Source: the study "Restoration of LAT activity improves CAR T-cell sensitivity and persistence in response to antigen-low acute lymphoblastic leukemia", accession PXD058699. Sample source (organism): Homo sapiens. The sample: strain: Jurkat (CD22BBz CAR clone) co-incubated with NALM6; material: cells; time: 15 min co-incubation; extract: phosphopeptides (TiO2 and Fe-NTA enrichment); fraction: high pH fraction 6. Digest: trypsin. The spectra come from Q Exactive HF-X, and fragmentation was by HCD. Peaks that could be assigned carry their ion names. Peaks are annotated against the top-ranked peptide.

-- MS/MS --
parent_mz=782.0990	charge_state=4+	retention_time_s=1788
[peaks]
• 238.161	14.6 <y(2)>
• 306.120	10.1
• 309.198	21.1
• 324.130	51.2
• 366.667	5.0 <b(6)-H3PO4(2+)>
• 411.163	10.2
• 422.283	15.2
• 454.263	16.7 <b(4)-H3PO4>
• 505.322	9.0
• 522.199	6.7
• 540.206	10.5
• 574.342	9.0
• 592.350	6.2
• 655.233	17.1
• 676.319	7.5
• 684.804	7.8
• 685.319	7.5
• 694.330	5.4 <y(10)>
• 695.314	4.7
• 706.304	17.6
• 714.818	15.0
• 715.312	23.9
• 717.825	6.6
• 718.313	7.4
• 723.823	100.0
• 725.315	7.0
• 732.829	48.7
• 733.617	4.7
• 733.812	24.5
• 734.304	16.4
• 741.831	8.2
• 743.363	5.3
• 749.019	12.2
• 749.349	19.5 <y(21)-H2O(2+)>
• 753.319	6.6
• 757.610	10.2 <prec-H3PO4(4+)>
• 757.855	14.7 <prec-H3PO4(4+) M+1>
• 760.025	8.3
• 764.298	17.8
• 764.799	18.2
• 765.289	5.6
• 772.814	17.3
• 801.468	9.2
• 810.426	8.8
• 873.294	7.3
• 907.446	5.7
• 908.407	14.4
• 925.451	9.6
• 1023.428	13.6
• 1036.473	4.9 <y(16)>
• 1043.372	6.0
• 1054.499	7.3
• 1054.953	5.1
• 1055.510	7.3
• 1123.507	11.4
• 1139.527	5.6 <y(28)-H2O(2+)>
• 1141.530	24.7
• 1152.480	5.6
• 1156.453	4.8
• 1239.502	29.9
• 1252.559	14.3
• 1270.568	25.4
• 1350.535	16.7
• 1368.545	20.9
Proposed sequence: R[Label:13C(6)]AHT[Phospho]PT[Phospho]PGIYMGR[Label:13C(6)]PTHSGGGGGGGGGGGGGGGGR[Label:13C(6)]
Confidence in the match: 0.35
Could also be: R[Label:13C(6)]AHT[Phospho]PTPGIYMGR[Label:13C(6)]PTHS[Phospho]GGGGGGGGGGGGGGGGR[Label:13C(6)] - 0.10; R[Label:13C(6)]AHT[Phospho]PTPGIYMGR[Label:13C(6)]PT[Phospho]HSGGGGGGGGGGGGGGGGR[Label:13C(6)] - 0.05
The site of the modification is ambiguous.